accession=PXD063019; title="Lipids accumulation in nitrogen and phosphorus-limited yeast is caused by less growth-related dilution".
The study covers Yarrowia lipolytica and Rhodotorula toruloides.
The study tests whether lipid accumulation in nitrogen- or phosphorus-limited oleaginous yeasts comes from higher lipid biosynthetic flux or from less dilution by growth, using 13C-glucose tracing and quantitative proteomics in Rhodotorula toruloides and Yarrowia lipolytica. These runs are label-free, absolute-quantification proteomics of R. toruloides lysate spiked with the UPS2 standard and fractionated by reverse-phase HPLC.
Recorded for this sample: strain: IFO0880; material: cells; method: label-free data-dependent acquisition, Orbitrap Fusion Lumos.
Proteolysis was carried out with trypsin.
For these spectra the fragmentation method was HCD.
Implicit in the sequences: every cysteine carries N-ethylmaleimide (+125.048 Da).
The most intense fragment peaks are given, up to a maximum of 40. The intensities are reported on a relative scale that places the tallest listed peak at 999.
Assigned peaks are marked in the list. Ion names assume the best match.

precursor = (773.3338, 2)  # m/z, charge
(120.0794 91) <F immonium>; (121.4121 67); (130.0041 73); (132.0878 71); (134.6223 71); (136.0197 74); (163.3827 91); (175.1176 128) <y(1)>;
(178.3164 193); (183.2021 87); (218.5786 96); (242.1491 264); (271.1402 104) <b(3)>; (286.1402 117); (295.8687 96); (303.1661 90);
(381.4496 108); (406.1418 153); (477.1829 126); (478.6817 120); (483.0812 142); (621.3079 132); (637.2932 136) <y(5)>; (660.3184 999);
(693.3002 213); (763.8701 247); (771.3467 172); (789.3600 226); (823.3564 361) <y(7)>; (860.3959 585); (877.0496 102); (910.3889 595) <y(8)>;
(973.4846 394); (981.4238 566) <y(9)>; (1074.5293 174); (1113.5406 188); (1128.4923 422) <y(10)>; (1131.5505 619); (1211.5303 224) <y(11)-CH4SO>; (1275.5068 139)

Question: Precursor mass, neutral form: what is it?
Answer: 1544.653 Da, obtained as 2 × (m/z − 1.00728).

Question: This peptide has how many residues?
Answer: Residue count: 14.

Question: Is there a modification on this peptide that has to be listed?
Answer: Yes. Reportable: oxidation on M4.

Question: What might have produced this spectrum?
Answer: AAQM(ox)FASGEGEFER
Estimated confidence: confident

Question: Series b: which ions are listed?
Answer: b3.

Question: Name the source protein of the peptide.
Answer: Uncharacterized protein (Rt10032_c01g0476, A0A511K7Y4, Rhodotorula toruloides), residues 135 to 148 (not unique: other genes encoding it, 2).

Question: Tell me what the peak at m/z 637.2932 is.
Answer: The peak at m/z 637.2932 is the ion y(5), which here means the last 5 residues (GEFER), charge 1+.

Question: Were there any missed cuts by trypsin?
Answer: No missed sites.